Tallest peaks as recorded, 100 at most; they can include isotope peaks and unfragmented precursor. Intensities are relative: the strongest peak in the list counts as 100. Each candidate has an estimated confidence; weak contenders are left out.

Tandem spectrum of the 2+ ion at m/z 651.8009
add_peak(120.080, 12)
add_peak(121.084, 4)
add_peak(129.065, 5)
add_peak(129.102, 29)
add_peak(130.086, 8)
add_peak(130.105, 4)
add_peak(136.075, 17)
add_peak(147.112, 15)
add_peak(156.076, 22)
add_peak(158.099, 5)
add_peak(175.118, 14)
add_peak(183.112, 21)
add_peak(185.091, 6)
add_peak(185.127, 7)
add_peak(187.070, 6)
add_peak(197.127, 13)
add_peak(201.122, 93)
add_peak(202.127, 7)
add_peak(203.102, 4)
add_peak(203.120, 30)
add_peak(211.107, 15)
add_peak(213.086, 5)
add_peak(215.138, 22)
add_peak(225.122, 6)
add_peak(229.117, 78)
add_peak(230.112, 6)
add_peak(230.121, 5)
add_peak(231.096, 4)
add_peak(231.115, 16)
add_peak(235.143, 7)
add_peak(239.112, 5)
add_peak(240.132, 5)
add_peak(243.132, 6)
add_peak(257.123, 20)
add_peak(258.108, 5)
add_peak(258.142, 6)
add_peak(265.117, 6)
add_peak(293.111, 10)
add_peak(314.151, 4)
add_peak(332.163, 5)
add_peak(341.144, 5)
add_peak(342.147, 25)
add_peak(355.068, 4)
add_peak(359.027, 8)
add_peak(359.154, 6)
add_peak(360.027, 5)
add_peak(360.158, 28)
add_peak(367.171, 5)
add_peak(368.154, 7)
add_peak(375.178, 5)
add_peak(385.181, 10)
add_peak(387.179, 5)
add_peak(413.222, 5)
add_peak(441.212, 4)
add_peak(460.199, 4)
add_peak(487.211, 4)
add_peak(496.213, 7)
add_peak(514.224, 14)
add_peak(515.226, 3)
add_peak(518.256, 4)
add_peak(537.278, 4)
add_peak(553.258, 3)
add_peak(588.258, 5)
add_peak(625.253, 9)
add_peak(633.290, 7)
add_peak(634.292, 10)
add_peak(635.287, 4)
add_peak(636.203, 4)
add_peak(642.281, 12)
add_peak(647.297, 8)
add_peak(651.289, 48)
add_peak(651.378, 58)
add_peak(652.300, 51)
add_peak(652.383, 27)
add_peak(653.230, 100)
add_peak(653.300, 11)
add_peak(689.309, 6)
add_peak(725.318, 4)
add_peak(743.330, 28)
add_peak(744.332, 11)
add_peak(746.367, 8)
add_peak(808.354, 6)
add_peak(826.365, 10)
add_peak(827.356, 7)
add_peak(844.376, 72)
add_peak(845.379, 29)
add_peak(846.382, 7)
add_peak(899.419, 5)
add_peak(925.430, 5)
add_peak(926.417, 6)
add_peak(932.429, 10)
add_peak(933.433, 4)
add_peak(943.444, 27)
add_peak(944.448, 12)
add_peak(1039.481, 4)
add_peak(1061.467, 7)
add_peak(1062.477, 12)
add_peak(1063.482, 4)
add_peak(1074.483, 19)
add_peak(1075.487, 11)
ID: EVMVTTQEQTH
Chance of being right: 99%
Next best: none close
Modified residues: none | Molecular formula: C53H87N15O21S | Matched intensity: 51% | Backbone bonds with an ion: 9 of 10 | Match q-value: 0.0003 | Source protein: Titin (Ttn, A2ASS6) | Location: 496-506 | Neutral mass: 1301.587 Da | Termini: one end was not made by the enzyme
Fragment ions:
| m/z | ion |
|---|---|
| 156.076 | y1+ |
| 257.123 | y2+ |
| 385.181 | y3+ |
| 514.224 | y4+ |
| 642.281 | y5+ |
| 743.330 | y6+ |
| 844.376 | y7+ |
| 943.444 | y8+ |
| 1074.483 | y9+ |
| 229.117 | b2+ |
| 360.158 | b3+ |
| 239.112 | y2-H2O+ |
| 367.171 | y3-H2O+ |
| 368.154 | y3-NH3+ |
| 496.213 | y4-H2O+ |
| 625.253 | y5-NH3+ |
| 725.318 | y6-H2O+ |
| 826.365 | y7-H2O+ |
| 827.356 | y7-NH3+ |
| 925.430 | y8-H2O+ |
| 926.417 | y8-NH3+ |
| 211.107 | b2-H2O+ |
| 342.147 | b3-H2O+ |
| 441.212 | b4-H2O+ |
| 201.122 | a2+ |
| 332.163 | a3+ |
| 185.091 | int TT-H2O |
| 203.102 | int TT |
| 203.120 | int VM-CO |
| 230.112 | int TQ |
| 231.115 | int VM |
| 258.108 | int QE |
| 341.144 | int TQE-H2O |
| 359.154 | int TQE |
| 460.199 | int TTQE |
| 487.211 | int TQEQ |
| 202.127 | a2+ M+1 |
| 230.121 | b2+ M+1 |
| 515.226 | y4+ M+1 |
| 744.332 | y6+ M+1 |
| 845.379 | y7+ M+1 |
| 846.382 | y7+ M+2 |
| 944.448 | y8+ M+1 |
| 1075.487 | y9+ M+1 |

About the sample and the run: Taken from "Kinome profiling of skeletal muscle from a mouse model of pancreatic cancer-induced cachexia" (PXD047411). Biological source: Mus musculus. The sample: strain: C57BL/6J; material: quadriceps muscle; extract: multiplexed kinase inhibitor bead enrichment. Digestion protease: trypsin. Spectra were recorded on Q Exactive HF using HCD fragmentation.